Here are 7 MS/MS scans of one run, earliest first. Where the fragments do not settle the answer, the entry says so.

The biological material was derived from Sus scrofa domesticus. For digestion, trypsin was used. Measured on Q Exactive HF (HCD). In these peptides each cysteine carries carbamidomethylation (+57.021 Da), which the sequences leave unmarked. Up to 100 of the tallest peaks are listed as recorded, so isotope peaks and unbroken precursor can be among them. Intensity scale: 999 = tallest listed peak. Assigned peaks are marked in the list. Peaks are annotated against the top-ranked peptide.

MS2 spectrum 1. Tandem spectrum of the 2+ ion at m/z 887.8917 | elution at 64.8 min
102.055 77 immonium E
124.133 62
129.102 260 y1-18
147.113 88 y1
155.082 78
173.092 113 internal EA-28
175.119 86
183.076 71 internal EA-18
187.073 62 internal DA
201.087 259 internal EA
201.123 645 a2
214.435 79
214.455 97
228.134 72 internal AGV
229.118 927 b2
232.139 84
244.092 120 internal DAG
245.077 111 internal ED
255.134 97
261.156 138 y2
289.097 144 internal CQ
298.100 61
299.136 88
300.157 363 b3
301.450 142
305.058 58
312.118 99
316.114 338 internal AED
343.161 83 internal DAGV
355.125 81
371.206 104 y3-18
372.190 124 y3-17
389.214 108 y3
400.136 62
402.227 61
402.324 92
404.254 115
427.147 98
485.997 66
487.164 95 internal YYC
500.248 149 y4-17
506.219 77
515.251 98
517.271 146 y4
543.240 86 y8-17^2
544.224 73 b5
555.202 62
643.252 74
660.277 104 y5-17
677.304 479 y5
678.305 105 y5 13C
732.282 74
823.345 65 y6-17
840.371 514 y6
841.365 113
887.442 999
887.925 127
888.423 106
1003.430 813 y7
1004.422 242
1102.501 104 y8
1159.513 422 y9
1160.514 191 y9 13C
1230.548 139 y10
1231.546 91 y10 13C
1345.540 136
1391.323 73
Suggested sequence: VEAEDAGVYYCQQNK selected as M+1 (0.99)
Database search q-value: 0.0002

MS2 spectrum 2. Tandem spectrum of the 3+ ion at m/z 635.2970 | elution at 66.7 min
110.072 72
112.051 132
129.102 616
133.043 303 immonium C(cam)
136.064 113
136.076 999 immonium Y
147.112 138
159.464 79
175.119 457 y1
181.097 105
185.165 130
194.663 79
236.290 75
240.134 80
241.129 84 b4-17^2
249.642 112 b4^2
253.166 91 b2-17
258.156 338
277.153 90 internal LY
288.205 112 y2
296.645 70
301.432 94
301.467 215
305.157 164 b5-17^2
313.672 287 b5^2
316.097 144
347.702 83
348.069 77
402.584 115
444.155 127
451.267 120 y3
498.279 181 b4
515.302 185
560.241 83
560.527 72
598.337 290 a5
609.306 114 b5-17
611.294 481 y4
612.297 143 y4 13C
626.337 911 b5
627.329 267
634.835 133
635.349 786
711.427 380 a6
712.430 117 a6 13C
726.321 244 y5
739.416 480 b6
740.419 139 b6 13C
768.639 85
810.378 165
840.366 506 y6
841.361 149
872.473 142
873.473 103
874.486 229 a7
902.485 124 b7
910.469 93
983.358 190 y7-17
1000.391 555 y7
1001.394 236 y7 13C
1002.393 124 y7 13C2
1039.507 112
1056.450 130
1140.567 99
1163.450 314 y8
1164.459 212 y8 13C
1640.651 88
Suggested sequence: IRNNQLYCNDCYLR selected as M+2 (0.99)
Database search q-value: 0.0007

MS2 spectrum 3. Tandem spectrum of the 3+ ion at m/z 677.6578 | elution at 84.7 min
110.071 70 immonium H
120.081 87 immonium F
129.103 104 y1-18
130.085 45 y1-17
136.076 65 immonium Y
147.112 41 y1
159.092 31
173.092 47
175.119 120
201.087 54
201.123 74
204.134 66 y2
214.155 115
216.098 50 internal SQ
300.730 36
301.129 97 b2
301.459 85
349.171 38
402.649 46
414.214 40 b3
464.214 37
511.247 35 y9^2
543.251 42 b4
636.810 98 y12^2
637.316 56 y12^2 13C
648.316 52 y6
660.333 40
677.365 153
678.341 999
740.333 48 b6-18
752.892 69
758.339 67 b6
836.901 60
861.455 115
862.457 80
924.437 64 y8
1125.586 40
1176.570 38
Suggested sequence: YHLESQPPGPFEVDTEGK selected as M+1 (0.99)
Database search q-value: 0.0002
Protein's organism: Sus scrofa

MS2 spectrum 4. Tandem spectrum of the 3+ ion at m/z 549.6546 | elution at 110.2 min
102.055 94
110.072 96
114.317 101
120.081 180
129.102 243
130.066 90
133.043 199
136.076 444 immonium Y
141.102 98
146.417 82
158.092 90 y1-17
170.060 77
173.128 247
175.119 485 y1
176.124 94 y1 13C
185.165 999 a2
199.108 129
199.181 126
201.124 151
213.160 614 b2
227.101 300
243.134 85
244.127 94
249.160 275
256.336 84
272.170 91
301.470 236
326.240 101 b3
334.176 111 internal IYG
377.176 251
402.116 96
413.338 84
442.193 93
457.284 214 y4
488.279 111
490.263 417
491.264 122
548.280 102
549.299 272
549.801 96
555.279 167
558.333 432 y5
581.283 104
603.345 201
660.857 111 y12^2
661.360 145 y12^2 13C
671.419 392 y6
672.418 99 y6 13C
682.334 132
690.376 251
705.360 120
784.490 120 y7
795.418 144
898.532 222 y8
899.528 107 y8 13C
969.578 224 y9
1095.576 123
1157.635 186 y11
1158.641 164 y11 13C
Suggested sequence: VIIYGMANLLTGPKR selected as M+1 (0.99)
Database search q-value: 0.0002

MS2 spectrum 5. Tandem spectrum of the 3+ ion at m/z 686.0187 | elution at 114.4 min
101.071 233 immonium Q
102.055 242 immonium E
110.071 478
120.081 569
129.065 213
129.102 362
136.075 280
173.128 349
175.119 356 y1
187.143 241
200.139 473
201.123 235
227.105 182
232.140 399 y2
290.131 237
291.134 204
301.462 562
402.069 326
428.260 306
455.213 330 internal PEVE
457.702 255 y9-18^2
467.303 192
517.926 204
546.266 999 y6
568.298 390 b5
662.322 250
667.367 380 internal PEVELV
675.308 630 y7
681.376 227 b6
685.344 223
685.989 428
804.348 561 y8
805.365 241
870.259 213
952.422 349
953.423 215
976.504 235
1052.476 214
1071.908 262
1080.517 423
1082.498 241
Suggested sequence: IPEVELVTLGAQEEGGAEGR selected as M+2 (0.90)
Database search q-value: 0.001

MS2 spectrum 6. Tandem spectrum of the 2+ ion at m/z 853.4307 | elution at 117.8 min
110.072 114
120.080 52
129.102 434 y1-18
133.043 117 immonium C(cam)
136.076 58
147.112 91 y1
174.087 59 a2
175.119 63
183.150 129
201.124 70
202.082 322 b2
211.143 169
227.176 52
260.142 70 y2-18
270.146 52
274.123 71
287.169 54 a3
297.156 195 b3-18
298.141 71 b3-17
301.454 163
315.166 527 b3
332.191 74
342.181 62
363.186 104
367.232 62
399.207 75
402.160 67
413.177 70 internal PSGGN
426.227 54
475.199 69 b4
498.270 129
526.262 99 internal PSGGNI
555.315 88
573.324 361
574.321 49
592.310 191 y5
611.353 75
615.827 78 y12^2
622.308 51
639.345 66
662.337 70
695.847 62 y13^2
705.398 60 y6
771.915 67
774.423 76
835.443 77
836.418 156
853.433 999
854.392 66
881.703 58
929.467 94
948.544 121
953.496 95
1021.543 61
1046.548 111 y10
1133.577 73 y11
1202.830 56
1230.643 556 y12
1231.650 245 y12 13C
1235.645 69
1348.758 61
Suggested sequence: NSLCPSGGNIISNLMK selected as M+1 (0.90)
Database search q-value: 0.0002
Protein's organism: Sus scrofa

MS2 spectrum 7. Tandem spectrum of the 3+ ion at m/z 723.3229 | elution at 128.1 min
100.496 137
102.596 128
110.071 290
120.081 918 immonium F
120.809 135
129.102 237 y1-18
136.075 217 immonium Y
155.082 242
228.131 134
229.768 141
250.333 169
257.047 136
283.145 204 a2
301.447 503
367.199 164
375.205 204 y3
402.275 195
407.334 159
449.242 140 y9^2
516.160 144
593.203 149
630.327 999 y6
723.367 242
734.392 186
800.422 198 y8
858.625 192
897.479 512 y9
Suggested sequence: YFAYDCESSFPGIPTGPMK selected as M+1 (0.60); or something unlisted (0.40)